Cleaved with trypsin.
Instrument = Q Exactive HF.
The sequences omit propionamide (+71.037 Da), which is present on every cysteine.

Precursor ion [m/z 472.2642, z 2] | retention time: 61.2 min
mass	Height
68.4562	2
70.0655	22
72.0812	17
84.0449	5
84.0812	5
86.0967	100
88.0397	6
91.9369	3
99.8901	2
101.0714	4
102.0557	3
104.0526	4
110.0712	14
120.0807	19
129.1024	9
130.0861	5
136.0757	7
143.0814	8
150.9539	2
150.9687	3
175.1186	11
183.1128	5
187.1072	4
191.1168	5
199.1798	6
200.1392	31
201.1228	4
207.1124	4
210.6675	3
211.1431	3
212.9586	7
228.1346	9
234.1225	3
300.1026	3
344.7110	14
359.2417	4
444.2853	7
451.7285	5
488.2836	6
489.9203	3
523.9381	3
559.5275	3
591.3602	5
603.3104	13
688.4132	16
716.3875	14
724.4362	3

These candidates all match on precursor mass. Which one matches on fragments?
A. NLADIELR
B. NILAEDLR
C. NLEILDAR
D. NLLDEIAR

Result: D, NLLDEIAR.

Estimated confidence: very strong
Assigned peaks: 84.0449 = E-H2O immonium, 86.0967 = L/I immonium, 88.0397 = D immonium, 102.0557 = E immonium, 175.1186 = y1, 200.1392 = a2, 228.1346 = b2, 359.2417 = y3, 488.2836 = y4, 603.3104 = y5, 716.3875 = y6